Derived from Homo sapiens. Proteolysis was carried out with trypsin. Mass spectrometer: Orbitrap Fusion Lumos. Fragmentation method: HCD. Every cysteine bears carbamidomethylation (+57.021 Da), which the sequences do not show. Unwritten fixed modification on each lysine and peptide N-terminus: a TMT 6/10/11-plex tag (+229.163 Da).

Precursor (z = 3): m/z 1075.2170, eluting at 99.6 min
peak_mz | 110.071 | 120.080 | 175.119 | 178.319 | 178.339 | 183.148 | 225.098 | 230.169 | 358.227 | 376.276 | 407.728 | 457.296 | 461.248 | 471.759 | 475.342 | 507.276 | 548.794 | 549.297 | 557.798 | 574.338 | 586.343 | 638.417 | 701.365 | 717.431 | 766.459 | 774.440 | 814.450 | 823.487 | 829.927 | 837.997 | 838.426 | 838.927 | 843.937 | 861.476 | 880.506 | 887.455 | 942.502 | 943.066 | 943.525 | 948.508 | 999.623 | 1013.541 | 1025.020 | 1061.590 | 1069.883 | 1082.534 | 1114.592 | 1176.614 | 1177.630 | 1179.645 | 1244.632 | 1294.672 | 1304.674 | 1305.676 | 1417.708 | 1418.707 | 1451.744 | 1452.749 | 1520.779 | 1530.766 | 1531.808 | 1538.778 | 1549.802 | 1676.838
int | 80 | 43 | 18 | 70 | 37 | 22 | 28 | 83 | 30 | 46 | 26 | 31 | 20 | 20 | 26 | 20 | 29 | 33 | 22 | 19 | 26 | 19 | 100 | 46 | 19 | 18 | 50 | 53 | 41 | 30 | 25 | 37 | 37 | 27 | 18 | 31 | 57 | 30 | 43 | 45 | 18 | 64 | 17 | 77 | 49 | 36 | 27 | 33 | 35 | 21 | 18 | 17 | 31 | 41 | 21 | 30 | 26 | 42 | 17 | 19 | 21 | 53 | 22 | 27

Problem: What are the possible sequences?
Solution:
- QVEDLQATFSSIHSFQDLSSSILAQSR: 99%

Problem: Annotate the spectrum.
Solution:
  701.37 b4
  230.17 tag ion
  110.07 Imm-H
  1061.59 y10
  1013.54 b7
  942.50 b6
  1538.78 y14
  814.45 b5
  948.51 y9
  120.08 Imm-F
  1452.75 y13 isotope
  1305.68 y12 isotope
  838.93 y15^2+ isotope
  1176.61 y11
  1304.67 y12
  457.30 b2
  358.23 b1
  1418.71 b11-NH3
  225.10 int. HS
  861.48 y8
  1114.59 b8
  586.34 b3
  1451.74 y13
  838.43 y15^2+
  1417.71 b24^2+
  461.25 y4
  774.44 y7
  175.12 y1
  1244.63 b9-NH3
  1520.78 y14-H2O